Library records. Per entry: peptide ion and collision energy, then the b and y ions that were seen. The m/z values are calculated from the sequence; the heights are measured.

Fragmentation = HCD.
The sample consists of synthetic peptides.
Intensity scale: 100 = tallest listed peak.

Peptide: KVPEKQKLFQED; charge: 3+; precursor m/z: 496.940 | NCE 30
- 134.045	77 (y1)
- 228.171	26 (b2)
- 263.087	17 (y2)
- 391.146	6 (y3)
- 454.266	9 (b4)
- 518.277	4 (y8^2)
- 538.214	6 (y4)
- 549.837	8 (b9^2)
- 582.361	6 (b5)
- 631.325	100 (y10^2)
- 678.388	11 (b11^2)
- 680.859	13 (y11^2)
- 779.393	6 (y6)

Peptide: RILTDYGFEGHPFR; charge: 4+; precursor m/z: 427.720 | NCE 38
- 175.119	49 (y1)
- 210.124	2 (y3^2)
- 270.192	33 (b2)
- 278.653	8 (y4^2)
- 307.164	7 (y5^2)
- 322.187	12 (y2)
- 371.685	4 (y6^2)
- 383.277	29 (b3)
- 419.240	100 (y3)
- 445.219	2 (y7^2)
- 473.730	10 (y8^2)
- 484.324	7 (b4)
- 556.299	11 (y4)
- 599.351	70 (b5)
- 613.320	38 (y5)
- 742.363	29 (y6)
- 819.436	2 (b7)
- 889.432	3 (y7)
- 946.453	9 (y8)

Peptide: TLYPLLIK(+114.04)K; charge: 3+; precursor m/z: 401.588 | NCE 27
- 147.113	7 (y1)
- 215.139	56 (b2)
- 251.671	6 (y3^2)
- 308.213	3 (y4^2)
- 364.755	1 (y5^2)
- 378.202	26 (b3)
- 389.251	69 (y2)
- 413.281	100 (y6^2)
- 475.255	30 (b4)
- 494.813	41 (y7^2)
- 502.335	90 (y3)
- 588.339	16 (b5)
- 615.419	77 (y4)
- 701.423	4 (b6)
- 728.503	46 (y5)
- 825.556	24 (y6)

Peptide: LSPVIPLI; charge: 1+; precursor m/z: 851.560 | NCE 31
- 245.186	12 (y2)
- 298.176	14 (b3)
- 342.239	100 (y3)
- 397.245	96 (b4)
- 455.323	13 (y4)
- 510.329	36 (b5)
- 607.381	7 (b6)
- 651.444	10 (y6)

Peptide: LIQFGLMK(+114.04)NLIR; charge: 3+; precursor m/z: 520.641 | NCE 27
- 175.119	35 (y1)
- 227.175	99 (b2)
- 288.203	23 (y2)
- 355.234	15 (b3)
- 379.238	10 (y5^2)
- 401.287	8 (y3)
- 444.758	24 (y6^2)
- 501.300	15 (y7^2)
- 515.330	46 (y4)
- 529.811	27 (y8^2)
- 603.345	79 (y9^2)
- 667.374	100 (y10^2)
- 723.916	40 (y11^2)
- 757.468	32 (y5)
- 888.508	38 (y6)
- 1058.614	20 (y8)
- 1205.682	12 (y9)

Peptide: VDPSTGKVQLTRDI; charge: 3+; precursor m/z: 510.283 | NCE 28
- 215.103	23 (b2)
- 504.278	5 (y4)
- 515.306	8 (y9^2)
- 565.830	23 (y10^2)
- 609.346	45 (y11^2)
- 617.362	5 (y5)
- 657.872	100 (y12^2)
- 715.386	12 (y13^2)
- 745.420	5 (y6)
- 844.489	5 (y7)

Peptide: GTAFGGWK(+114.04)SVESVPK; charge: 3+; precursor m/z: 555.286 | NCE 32
- 147.113	8 (y1)
- 159.076	15 (b2)
- 230.114	3 (b3)
- 244.166	100 (y2)
- 343.234	5 (y3)
- 377.182	1 (b4)
- 430.266	14 (y4)
- 494.277	8 (y8^2)
- 559.309	24 (y5)
- 587.317	15 (y9^2)
- 615.828	9 (y10^2)
- 644.338	16 (y11^2)
- 658.377	13 (y6)
- 677.304	2 (b7)
- 717.872	13 (y12^2)
- 745.409	44 (y7)
- 753.391	8 (y13^2)
- 919.442	1 (b8)
- 987.547	12 (y8)
- 1006.474	2 (b9)
- 1230.648	1 (y10)
- 1287.669	3 (y11)

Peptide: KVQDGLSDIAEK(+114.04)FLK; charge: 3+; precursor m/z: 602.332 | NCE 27
- 147.113	21 (y1)
- 228.171	2 (b2)
- 260.197	8 (y2)
- 264.642	1 (b5^2)
- 321.184	3 (b6^2)
- 325.205	2 (y4^2)
- 356.229	5 (b3)
- 364.701	3 (b7^2)
- 389.727	3 (y5^2)
- 407.265	12 (y3)
- 422.214	11 (b8^2)
- 425.245	21 (y6^2)
- 471.256	8 (b4)
- 478.756	7 (b9^2)
- 481.787	13 (y7^2)
- 514.275	4 (b10^2)
- 528.278	10 (b5)
- 539.301	4 (y8^2)
- 582.817	6 (y9^2)
- 641.362	21 (b6)
- 649.403	21 (y4)
- 667.869	1 (y11^2)
- 699.865	5 (b12^2)
- 725.383	2 (y12^2)
- 728.394	8 (b7)
- 773.399	4 (b13^2)
- 778.446	46 (y5)
- 789.412	4 (y13^2)
- 829.941	10 (b14^2)
- 838.946	5 (y14^2)
- 843.421	100 (b8)
- 849.483	87 (y6)
- 956.505	23 (b9)
- 962.567	8 (y7)
- 1027.542	8 (b10)
- 1077.594	6 (y8)
- 1156.584	5 (b11)
- 1164.626	4 (y9)

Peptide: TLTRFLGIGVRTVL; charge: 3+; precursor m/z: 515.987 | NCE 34
- 132.102	9 (y1)
- 215.139	10 (b2)
- 472.288	6 (b4)
- 488.319	6 (y4)
- 587.388	8 (y5)
- 607.872	4 (b11^2)
- 615.888	4 (y11^2)
- 619.356	8 (b5)
- 644.409	82 (y6)
- 658.396	8 (b12^2)
- 666.411	100 (y12^2)
- 707.930	5 (b13^2)
- 722.954	14 (y13^2)
- 732.440	4 (b6)
- 757.493	6 (y7)
- 789.462	40 (b7)
- 814.515	17 (y8)
- 902.546	2 (b8)
- 927.599	1 (y9)
- 959.567	1 (b9)
- 1074.667	2 (y10)

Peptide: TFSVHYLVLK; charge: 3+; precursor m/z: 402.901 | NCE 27
- 147.113	42 (y1)
- 249.123	13 (b2)
- 260.197	25 (y2)
- 286.645	2 (b5^2)
- 336.155	2 (b3)
- 359.265	9 (y3)
- 368.177	1 (b6^2)
- 386.739	100 (y6^2)
- 436.274	18 (y7^2)
- 472.349	15 (y4)
- 479.790	95 (y8^2)
- 553.324	53 (y9^2)
- 635.413	39 (y5)
- 735.346	2 (b6)
- 772.472	41 (y6)
- 848.430	4 (b7)
- 871.540	5 (y7)
- 947.499	2 (b8)
- 958.572	3 (y8)

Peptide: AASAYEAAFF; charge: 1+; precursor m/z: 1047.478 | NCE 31
- 143.081	22 (b2)
- 230.114	33 (b3)
- 301.151	61 (b4)
- 313.155	51 (y2)
- 464.214	42 (b5)
- 593.257	91 (b6)
- 664.294	100 (b7)
- 735.331	28 (b8)